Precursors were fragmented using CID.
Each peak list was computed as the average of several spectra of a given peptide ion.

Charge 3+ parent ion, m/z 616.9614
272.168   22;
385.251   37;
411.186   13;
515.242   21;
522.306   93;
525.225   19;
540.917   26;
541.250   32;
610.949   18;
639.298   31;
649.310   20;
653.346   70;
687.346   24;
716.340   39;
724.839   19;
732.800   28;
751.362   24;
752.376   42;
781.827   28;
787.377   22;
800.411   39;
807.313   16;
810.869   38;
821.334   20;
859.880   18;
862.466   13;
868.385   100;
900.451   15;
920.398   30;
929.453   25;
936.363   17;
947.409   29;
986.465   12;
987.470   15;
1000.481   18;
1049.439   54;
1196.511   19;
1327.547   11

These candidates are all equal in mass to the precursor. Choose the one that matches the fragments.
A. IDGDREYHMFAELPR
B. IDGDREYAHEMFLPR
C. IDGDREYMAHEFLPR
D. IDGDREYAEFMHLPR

Chosen: D (IDGDREYAEFMHLPR). Count of matched b and y ions: 8 for A, 9 for B, 7 for C and 16 for D.

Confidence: high, 99%
Marked peaks:
272.168 y2
385.251 y3
522.306 y4
525.225 b9^2
540.917 y13^3
541.250 y13^3 iso1
610.949 precursor-18^3
653.346 y5
716.340 y11-17^2
724.839 y11^2
732.800 b12^2
800.411 y6
810.869 y13^2
859.880 y14-17^2
868.385 y14^2
920.398 b8
929.453 y7
1000.481 y8
1049.439 b9
1196.511 b10
1327.547 b11